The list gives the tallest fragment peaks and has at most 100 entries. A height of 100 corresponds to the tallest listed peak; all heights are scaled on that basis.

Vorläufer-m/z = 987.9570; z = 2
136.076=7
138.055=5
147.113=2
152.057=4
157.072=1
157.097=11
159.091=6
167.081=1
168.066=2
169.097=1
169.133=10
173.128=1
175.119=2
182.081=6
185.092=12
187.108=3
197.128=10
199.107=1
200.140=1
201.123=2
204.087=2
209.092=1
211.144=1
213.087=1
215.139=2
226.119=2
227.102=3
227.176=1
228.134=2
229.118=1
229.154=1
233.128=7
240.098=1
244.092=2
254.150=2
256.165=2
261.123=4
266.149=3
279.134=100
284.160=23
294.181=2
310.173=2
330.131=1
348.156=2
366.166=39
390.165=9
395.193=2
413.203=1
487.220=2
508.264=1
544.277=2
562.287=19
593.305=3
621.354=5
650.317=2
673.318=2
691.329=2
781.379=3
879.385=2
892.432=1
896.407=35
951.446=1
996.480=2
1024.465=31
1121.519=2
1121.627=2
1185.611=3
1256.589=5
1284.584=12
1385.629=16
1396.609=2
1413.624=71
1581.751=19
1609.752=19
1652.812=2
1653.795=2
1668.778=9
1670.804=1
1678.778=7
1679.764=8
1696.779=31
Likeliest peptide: RGFFIC(cam)DQPYEPVSPY
Estimated probability: 99%
PTMs: carbamidomethylation on C6
Mass error: +0.6 ppm
Bonds covered: 11 of 15
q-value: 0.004
Species: Mus musculus
Observed mass: 1973.899 Da
Order taken from the database: R1-F4, P12-V13
Fragment annotation:
ion	m/z
y2	279.134
b11	1413.624
y3	366.166
b7	896.407
b8	1024.465
b14	1696.779
internal PVS	284.160
y5	562.287
b13	1609.752
a13	1581.751
a11	1385.629
b10	1284.584
internal SP	185.092
internal SP-CO	157.097
internal PV-CO	169.133
internal PV	197.128
a14	1668.778
internal PYE	390.165
b14-NH3	1679.764
imm. Y	136.076
b14-H2O	1678.778
y1	182.081
b5	621.354
a10	1256.589
y2-H2O	261.123
internal PVS-H2O	266.149
internal VS	187.108
b6	781.379
internal EP	227.102
y3-H2O	348.156
internal DQ	244.092
b9	1121.519
internal QP	226.119
y6-H2O	673.318
internal PYEP	487.220
b7-NH3	879.385
b11-NH3	1396.609
y5-H2O	544.277
y6	691.329
b4	508.264
internal EP-CO	199.107
internal VS-H2O	169.097
internal EPVS	413.203
internal EP-H2O	209.092
internal SP-H2O	167.081
y8	951.446

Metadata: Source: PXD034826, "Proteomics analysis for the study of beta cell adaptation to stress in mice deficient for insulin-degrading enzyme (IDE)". The specimen is from Mus musculus. Recorded for this sample: strain: NOD; material: pancreatic islets. The protease here was trypsin. Analysis was carried out on timsTOF. Note that fragments of known charge are reported as if singly charged.